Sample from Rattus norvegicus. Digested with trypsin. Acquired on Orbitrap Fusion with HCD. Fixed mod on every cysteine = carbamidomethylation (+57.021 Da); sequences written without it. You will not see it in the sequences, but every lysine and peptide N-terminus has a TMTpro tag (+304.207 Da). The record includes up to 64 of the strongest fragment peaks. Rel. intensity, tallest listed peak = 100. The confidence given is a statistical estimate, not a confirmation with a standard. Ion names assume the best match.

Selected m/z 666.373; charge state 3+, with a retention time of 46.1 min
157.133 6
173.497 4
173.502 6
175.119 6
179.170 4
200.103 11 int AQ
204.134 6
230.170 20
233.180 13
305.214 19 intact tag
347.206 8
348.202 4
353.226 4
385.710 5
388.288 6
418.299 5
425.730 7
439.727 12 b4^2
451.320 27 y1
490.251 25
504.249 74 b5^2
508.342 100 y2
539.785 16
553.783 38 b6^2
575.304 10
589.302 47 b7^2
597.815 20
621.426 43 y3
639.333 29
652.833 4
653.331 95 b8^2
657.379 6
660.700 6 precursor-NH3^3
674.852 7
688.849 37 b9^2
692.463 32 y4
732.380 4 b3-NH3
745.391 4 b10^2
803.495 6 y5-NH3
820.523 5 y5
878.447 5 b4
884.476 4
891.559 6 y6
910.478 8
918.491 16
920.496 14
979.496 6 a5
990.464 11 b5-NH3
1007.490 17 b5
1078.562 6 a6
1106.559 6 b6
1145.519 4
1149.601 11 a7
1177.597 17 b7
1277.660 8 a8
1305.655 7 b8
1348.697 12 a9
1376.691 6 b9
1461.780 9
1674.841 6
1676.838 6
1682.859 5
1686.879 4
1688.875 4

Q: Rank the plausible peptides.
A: RQCEEVAQALGK, probability 0.99

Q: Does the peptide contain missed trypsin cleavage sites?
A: Missed cleavages: 1; C-terminal to R1.

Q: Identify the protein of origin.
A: Galactokinase (Galk1, A0A8I6ARU6), residues 241 to 252.